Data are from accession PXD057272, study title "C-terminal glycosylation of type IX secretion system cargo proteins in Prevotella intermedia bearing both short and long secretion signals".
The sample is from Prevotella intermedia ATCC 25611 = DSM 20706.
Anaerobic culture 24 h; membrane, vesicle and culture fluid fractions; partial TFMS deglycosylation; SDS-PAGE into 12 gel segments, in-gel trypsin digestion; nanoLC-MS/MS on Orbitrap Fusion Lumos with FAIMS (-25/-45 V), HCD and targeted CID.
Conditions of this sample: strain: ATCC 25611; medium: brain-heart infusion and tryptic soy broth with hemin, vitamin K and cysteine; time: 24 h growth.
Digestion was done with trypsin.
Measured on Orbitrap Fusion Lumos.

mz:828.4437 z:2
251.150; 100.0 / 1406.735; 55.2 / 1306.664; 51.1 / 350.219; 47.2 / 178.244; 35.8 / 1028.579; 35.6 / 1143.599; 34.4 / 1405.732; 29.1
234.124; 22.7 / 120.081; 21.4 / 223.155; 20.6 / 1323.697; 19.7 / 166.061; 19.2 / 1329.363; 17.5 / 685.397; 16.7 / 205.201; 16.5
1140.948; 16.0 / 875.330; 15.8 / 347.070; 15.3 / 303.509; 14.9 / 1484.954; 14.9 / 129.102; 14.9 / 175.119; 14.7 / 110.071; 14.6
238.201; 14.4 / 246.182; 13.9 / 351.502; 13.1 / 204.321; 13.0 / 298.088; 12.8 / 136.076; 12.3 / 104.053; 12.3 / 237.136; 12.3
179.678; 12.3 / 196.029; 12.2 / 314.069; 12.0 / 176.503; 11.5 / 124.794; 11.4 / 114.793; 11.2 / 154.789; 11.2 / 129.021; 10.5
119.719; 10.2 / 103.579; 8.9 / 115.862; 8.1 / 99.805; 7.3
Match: LHVYDTELSVNIPR
Estimated probability: 0.90
Mods: none; Formula: C74H118N20O23; Theoretical neutral mass: 1654.8679 Da; Precursor mass error: +3.0 ppm; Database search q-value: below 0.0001; Precursor neutral mass: 1654.873 Da; Order taken from the database: L1-H2, T6-L8, S9-P13
Identified fragments: 110.07: H immonium, 136.08: Y immonium, 175.12: y1, 223.16: a2, 237.14: internal HV, 251.15: b2, 350.22: b3, 685.40: y6, 1028.58: y9, 1143.60: y10, 1306.66: y11, 1405.73: y12